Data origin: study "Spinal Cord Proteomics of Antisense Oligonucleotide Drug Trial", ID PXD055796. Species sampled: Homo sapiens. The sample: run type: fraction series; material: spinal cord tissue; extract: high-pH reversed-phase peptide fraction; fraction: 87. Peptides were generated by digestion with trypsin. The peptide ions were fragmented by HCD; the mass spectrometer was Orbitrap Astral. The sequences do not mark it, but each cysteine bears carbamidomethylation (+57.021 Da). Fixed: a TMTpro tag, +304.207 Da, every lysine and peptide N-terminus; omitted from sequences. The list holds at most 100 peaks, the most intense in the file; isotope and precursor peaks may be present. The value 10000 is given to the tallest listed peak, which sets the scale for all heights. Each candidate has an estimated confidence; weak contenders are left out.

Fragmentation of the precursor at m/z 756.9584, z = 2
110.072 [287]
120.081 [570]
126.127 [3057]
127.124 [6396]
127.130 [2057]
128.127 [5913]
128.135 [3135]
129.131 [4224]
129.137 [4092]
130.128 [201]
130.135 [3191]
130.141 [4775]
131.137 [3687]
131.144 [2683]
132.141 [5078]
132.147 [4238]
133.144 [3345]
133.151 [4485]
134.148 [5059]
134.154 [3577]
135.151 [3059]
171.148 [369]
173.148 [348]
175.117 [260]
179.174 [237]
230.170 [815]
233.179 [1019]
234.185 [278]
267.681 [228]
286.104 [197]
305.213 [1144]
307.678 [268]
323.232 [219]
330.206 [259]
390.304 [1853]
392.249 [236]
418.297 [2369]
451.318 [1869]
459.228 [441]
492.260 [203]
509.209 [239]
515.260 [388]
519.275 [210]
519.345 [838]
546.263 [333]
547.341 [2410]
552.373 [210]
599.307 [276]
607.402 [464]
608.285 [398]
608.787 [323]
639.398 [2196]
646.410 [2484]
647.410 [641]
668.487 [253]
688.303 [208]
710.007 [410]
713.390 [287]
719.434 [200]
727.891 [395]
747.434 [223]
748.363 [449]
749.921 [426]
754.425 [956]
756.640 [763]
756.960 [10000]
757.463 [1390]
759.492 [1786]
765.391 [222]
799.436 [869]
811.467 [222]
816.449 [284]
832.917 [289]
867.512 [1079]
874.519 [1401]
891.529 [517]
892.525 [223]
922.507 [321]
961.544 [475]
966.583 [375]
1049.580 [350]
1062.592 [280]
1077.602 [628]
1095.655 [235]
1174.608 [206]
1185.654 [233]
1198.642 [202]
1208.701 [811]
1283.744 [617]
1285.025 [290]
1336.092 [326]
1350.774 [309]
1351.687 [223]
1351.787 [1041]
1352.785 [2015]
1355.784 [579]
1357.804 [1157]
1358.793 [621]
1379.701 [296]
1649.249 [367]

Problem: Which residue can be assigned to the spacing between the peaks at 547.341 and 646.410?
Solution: The spacing comes out at 99.069. That corresponds to valine (V), residue mass 99.068.

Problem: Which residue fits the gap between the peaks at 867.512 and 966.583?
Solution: The match is valine (V): gap 99.071, residue mass 99.068.

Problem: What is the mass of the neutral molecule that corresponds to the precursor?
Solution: 1511.902 Da. Working: subtract the proton mass 1.00728 from the m/z, then multiply by 2.

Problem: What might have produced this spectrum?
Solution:
  LEVLDSTK (prob. 99%)

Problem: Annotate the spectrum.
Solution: 756.960 (prec^2+), 127.124 (tag reporter), 128.127 (tag reporter), 132.141 (tag reporter), 134.148 (tag reporter), 130.141 (tag reporter), 133.151 (tag reporter), 132.147 (tag reporter), 129.131 (tag reporter), 129.137 (tag reporter), 131.137 (tag reporter), 134.154 (tag reporter), 133.144 (tag reporter), 130.135 (tag reporter), 128.135 (tag reporter), 135.151 (tag reporter), 126.127 (tag reporter), 131.144 (tag reporter), 646.410 (b3), 547.341 (b2), 418.297 (b1), 639.398 (y3), 127.130 (tag reporter), 451.318 (y1), 390.304 (a1), 759.492 (b4), 874.519 (b5), 757.463 (prec^2+ 13C), 305.213 (cleaved tag), 867.512 (y5), 754.425 (y4), 519.345 (a2), 647.410 (b3 13C), 1077.602 (y7-H2O), 961.544 (b6), 966.583 (y6), 1062.592 (b7), 552.373 (y2), 130.128 (tag reporter)

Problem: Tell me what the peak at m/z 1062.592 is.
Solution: m/z 1062.592 is labelled b7, which refers to the first 7 residues (LEVLDST), charge 1+.

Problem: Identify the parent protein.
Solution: Putative cytochrome b-c1 complex subunit Rieske-like protein 1 (UQCRFS1P1, P0C7P4), residues 103 to 110; the same sequence is also encoded elsewhere (other genes: 1).

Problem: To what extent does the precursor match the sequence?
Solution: The calculated m/z equals 756.9601; accordingly, the error equals -2.2 ppm.

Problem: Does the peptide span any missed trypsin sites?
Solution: No missed cleavages.